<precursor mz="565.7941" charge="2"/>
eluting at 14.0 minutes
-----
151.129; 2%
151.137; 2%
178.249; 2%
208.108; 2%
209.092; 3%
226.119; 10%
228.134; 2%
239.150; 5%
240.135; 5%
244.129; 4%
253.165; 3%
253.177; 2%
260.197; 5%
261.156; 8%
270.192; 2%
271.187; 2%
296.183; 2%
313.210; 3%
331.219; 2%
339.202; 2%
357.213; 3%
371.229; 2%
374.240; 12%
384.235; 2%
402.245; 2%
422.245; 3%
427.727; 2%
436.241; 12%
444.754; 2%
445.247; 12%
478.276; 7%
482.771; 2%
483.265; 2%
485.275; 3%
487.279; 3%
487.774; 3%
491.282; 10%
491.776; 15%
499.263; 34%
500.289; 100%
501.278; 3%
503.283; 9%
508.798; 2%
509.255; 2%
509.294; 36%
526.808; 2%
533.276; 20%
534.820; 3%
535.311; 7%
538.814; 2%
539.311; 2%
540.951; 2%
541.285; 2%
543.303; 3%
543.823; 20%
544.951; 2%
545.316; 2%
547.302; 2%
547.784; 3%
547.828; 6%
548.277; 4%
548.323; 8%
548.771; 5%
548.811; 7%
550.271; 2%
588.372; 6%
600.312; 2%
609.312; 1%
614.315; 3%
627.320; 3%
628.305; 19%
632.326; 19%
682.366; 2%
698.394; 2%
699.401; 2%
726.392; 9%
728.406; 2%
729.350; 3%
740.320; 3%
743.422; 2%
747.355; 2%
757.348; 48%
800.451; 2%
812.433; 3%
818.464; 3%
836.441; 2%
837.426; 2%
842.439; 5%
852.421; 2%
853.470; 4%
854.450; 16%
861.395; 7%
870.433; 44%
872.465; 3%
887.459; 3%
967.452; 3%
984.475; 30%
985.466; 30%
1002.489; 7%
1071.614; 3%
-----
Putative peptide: IRNDEELNK (99%)
Elemental formula: C46H79N15O18
Calculated mass: 1129.5728 Da
Intensity explained: 36%
Bonds covered: 8 of 8
Order not shown by the fragments: none
Identified fragments: 261.156: y2 +NK, 374.240: y3 +L, 503.283: y4 +E, 632.326: y5 +E, 747.355: y6 +D, 861.395: y7 +N, 509.255: y8++ +R, 270.192: b2 +IR, 384.235: b3 +N, 499.263: b4 +D, 628.305: b5 +E, 757.348: b6 +E, 870.433: b7 +L, 984.475: b8 +N, 244.129: y2-NH3, 357.213: y3-NH3, 485.275: y4-H2O, 614.315: y5-H2O, 253.165: b2-NH3, 740.320: b6-NH3, 852.421: b7-H2O, 967.452: b8-NH3, 600.312: a5, 729.350: a6, 842.439: a7
Another precursor seems to contribute: RRTETVQKL, 2+, precursor 565.84. Ions: 260.197: y2, 313.210: b2, 543.303: b4, 588.372: y5, 743.422: b6, 818.464: y7

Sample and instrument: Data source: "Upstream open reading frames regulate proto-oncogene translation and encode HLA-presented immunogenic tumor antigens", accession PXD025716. Species sampled: Homo sapiens. HLA class I immunoaffinity purification with pan-HLA antibody W6/32 from CD34-enriched progenitor cells; peptides separated on 25 cm PepMap nano-LC column, 90 min gradient, Orbitrap Fusion Lumos, data-dependent top-speed CID, m/z 400–650. Sample details: material: CD34-enriched hematopoietic progenitor cells from mobilized blood; clinical group: benign (no hematological malignancy); extract: HLA class I peptides (W6/32 immunoaffinity); method: nano-LC-MS/MS, Orbitrap Fusion Lumos, CID, positive. Note that the peptides were measured with no protease digestion. The peptide ions were fragmented by CID.